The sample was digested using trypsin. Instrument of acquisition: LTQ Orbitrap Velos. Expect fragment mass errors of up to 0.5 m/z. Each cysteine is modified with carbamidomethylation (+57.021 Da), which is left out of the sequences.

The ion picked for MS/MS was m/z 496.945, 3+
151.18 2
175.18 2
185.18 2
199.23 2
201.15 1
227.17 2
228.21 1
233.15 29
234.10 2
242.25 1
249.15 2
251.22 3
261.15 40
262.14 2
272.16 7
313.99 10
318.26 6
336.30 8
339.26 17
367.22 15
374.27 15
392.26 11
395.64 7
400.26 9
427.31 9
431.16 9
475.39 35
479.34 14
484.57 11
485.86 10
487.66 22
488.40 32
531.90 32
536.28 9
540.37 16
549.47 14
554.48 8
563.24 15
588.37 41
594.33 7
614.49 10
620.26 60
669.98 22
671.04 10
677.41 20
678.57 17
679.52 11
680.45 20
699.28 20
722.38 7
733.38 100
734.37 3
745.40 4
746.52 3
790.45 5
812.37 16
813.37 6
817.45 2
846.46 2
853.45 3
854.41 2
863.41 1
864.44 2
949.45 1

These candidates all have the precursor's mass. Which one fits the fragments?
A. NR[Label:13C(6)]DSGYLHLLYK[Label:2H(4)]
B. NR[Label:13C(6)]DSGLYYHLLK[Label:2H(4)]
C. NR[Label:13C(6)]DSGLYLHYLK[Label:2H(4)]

Candidate A. Matched fragment ions of the b and y series: 19 for A, 10 for B and 11 for C.

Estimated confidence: very high
Fragment matches: 339.26 [y5 2+] | 374.27 [b3-H2O] | 392.26 [b3] | 395.64 [y6 2+] | 427.31 [y3] | 475.39 [b8 2+] | 479.34 [b4] | 531.90 [b9 2+] | 536.28 [b5] | 540.37 [y4] | 549.47 [y9 2+] | 588.37 [b10 2+] | 669.98 [b11 2+] | 677.41 [y5] | 699.28 [b6] | 790.45 [y6] | 812.37 [b7] | 813.37 [b7 M+1] | 949.45 [b8]